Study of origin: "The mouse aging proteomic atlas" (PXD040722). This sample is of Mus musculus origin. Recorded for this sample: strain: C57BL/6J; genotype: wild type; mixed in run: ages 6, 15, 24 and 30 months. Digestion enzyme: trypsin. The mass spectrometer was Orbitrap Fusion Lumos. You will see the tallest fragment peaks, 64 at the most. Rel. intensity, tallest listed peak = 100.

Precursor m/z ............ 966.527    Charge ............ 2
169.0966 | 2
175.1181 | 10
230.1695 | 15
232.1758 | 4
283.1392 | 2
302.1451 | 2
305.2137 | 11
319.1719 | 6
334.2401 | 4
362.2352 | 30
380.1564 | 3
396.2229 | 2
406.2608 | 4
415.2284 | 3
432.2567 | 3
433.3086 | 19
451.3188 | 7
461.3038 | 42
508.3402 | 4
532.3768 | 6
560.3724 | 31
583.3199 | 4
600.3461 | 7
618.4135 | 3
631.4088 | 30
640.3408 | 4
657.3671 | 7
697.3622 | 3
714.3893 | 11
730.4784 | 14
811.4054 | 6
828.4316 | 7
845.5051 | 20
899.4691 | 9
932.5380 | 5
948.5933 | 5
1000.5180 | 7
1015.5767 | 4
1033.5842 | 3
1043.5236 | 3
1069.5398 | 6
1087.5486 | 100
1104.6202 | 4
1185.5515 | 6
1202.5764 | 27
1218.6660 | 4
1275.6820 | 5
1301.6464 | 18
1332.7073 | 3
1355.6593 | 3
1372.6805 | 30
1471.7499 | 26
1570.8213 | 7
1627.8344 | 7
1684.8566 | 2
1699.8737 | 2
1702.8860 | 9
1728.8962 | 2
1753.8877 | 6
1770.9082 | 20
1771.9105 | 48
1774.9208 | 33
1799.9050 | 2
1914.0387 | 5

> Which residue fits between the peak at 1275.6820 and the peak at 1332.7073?
The observed gap, 57.0253, agrees with the residue mass of glycine (G), 57.0215.

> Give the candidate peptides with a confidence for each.
[TMTpro]-GVVAVDSTANGGPALGSR
Confidence in the match: very strong, 99%
Alternative assignments: none close

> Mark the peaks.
[(1087.5486, "y12"), (461.3038, "b2"), (560.3724, "b3"), (1372.6805, "y15"), (362.2352, "b1"), (631.4088, "b4"), (1202.5764, "y13"), (1471.7499, "y16"), (845.5051, "b6"), (433.3086, "a2"), (1301.6464, "y14"), (730.4784, "b5"), (714.3893, "y8"), (305.2137, "tag ion"), (175.1181, "y1"), (899.4691, "y10"), (1000.5180, "y11"), (828.4316, "y9"), (1570.8213, "y17"), (600.3461, "y6"), (657.3671, "y7"), (319.1719, "y3"), (811.4054, "y9-NH3"), (532.3768, "a3"), (1069.5398, "y12-H2O"), (1185.5515, "y13-NH3"), (932.5380, "b7"), (1275.6820, "b11"), (334.2401, "a1"), (1015.5767, "b8-H2O"), (1218.6660, "b10"), (583.3199, "y6-NH3"), (1104.6202, "b9"), (640.3408, "y7-NH3"), (1033.5842, "b8"), (432.2567, "y4"), (415.2284, "y4-NH3"), (1355.6593, "y15-NH3"), (697.3622, "y8-NH3"), (1332.7073, "b12"), (302.1451, "y3-NH3"), (283.1392, "int(GGPA)"), (169.0966, "int(PA)")]

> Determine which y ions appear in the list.
y1, y3, y4, y6, y7, y8, y9, y10, y11, y12, y13, y14, y15, y16 and y17.

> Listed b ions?
b1, b2, b3, b4, b5, b6, b7, b8, b9, b10, b11 and b12.